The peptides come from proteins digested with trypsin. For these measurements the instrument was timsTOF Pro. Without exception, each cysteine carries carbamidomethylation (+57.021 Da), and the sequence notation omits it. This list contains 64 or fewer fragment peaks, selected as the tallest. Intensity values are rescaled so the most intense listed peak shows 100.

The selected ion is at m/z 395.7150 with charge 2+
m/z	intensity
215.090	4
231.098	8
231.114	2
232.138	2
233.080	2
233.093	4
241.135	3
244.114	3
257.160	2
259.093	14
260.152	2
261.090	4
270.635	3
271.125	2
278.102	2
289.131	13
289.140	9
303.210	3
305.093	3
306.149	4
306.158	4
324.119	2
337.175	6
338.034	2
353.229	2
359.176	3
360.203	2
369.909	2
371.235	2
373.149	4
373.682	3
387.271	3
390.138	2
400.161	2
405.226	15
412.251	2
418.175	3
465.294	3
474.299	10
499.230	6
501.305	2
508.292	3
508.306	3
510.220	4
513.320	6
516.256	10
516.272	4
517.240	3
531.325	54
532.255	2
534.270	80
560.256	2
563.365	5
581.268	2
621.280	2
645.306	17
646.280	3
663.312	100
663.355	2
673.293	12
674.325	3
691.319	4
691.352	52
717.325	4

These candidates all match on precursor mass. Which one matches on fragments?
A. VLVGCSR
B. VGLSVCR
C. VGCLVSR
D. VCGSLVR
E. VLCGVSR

Choice D (VCGSLVR).

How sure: confident
Fragment annotation: 387.271 y_3+, 474.299 y_4+, 531.325 y_5+, 691.352 y_6+, 517.240 b_5+, 257.160 y_2-NH3+, 513.320 y_5-H2O+, 674.325 y_6-NH3+, 337.175 y_6-H2O++, 499.230 b_5-H2O+, 289.131 a_3+, 418.175 int. CGSL